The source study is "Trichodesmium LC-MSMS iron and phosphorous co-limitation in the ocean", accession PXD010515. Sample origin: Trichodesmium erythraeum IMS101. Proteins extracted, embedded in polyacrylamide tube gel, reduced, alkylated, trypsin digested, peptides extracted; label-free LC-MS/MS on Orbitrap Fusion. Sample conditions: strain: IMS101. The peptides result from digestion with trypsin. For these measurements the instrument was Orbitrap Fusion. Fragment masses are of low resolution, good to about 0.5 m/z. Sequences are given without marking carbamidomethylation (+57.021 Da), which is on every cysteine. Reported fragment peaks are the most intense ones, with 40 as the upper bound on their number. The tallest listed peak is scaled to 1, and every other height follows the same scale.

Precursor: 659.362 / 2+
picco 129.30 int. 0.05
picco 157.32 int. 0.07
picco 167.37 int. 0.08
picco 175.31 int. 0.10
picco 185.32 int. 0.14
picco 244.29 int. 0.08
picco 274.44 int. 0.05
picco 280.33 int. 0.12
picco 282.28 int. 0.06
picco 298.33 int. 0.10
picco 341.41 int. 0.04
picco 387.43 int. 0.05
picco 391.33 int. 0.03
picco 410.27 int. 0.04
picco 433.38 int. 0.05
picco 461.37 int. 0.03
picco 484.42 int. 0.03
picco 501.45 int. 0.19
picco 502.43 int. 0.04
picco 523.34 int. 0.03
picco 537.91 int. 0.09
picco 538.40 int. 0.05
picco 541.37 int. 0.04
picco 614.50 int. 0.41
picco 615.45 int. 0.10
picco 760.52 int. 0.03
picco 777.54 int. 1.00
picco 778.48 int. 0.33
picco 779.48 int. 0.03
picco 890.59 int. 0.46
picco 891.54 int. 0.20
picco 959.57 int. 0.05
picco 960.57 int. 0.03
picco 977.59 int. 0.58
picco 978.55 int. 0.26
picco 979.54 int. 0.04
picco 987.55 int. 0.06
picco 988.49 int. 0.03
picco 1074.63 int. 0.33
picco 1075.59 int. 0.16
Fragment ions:
| m/z | ion |
|---|---|
| 175.31 | y1+ +R |
| 274.44 | y2+ +V |
| 387.43 | y3+ +L |
| 501.45 | y4+ +N |
| 614.50 | y5+ +L |
| 777.54 | y6+ +Y |
| 890.59 | y7+ +L |
| 977.59 | y8+ +S |
| 1074.63 | y9+ +P |
| 537.91 | y9++ |
| 129.30 | b2+ +AG |
| 244.29 | b3+ +D |
| 341.41 | b4+ +P |
| 541.37 | b6+ +SL |
| 157.32 | y1-H2O+ |
| 484.42 | y4-NH3+ |
| 760.52 | y6-NH3+ |
| 959.57 | y8-H2O+ |
| 410.27 | b5-H2O+ |
| 523.34 | b6-H2O+ |
| 502.43 | y4+ isotope |
| 615.45 | y5+ isotope |
| 778.48 | y6+ isotope |
| 891.54 | y7+ isotope |
| 978.55 | y8+ isotope |
| 1075.59 | y9+ isotope |
Peptide call: AGDPSLYLNLVR, secure, 99%
Modified residues: none
Elemental formula: C59H96N16O18
Monoisotopic mass: 1316.7089 Da
Matched intensity: 85%
Bond coverage: 10 of 11
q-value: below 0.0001
Source protein: Phycobilisome linker polypeptide (Tery_3909, Q10XT2)
Position in protein: 214-225
Organism: Trichodesmium erythraeum
Residues the ladder does not order: A1-G2